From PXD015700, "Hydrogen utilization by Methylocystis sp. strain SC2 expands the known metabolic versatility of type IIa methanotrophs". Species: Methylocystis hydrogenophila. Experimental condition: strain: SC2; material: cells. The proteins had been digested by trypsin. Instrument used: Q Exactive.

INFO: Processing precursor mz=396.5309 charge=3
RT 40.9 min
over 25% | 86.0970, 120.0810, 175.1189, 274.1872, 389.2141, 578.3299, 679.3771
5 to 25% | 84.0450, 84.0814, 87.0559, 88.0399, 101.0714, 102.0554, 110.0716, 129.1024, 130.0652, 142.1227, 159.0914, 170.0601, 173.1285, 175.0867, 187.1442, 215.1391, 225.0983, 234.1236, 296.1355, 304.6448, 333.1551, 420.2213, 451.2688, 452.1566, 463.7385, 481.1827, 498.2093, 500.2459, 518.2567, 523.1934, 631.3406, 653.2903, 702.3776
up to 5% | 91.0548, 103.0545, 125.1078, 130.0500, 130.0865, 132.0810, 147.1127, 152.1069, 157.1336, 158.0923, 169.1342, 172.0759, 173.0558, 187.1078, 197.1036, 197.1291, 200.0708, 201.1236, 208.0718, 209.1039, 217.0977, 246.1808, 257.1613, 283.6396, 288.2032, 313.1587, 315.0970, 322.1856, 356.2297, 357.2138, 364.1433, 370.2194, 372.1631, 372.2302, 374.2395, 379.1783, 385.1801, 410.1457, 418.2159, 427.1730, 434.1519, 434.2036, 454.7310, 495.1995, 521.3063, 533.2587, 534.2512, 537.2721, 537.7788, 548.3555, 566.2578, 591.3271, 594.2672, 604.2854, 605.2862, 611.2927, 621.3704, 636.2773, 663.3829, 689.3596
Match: NFSHALEDVR (99%)
PTMs: none | Precursor mass error: -1.9 ppm | Explained intensity: 56% | Cleavages seen: 9 of 9 | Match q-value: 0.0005 | Observed mass: 1186.571 Da
Explained peaks: 175.1189 -> y1, 274.1872 -> y2, 389.2141 -> y3, 518.2567 -> y4, 631.3406 -> y5, 702.3776 -> y6, 420.2213 -> y7 2+, 463.7385 -> y8 2+, 537.2721 -> y9 2+, 158.0923 -> y1-NH3, 257.1613 -> y2-NH3, 500.2459 -> y4-H2O, 454.7310 -> y8-H2O 2+, 87.0559 -> a1, 234.1236 -> a2, 197.1036 -> internal SH-CO, 209.1039 -> internal HA, 225.0983 -> internal SH, 296.1355 -> internal SHA, 322.1856 -> internal HAL, 84.0450 -> immonium E-H2O, 86.0970 -> immonium L/I, 88.0399 -> immonium D, 102.0554 -> immonium E, 110.0716 -> immonium H, 120.0810 -> immonium F